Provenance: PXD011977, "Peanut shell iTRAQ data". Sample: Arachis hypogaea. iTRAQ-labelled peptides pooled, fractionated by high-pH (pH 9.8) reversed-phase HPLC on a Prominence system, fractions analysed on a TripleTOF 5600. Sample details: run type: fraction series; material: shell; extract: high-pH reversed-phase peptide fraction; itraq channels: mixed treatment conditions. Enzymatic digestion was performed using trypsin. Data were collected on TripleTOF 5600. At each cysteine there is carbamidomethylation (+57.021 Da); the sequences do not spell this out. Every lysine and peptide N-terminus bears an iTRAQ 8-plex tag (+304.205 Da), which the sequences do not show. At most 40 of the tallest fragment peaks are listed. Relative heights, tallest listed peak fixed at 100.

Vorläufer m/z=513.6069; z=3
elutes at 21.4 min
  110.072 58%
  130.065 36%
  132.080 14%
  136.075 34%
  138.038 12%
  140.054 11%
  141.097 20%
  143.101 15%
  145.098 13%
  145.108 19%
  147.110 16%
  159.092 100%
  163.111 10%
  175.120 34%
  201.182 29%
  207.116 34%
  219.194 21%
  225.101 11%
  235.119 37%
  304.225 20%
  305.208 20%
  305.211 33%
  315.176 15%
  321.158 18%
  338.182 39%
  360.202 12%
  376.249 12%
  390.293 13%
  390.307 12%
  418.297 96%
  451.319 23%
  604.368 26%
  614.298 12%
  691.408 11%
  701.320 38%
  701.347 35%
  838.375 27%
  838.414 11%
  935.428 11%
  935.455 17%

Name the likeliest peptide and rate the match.
IWPHSFEYR (0.99)

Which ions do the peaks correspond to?
110.072  immonium H
136.075  immonium Y
159.092  immonium W
175.120  y1+
235.119  internal-PH
305.211  tag ion
321.158  y2-NH3+
338.182  y2+
390.307  a1+
418.297  b1+
604.368  b2+
614.298  y4+
701.320  y5+
838.375  y6+
935.428  y7+

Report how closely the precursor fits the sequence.
That is an error of +0.3 ppm, since the calculated m/z is 513.6068.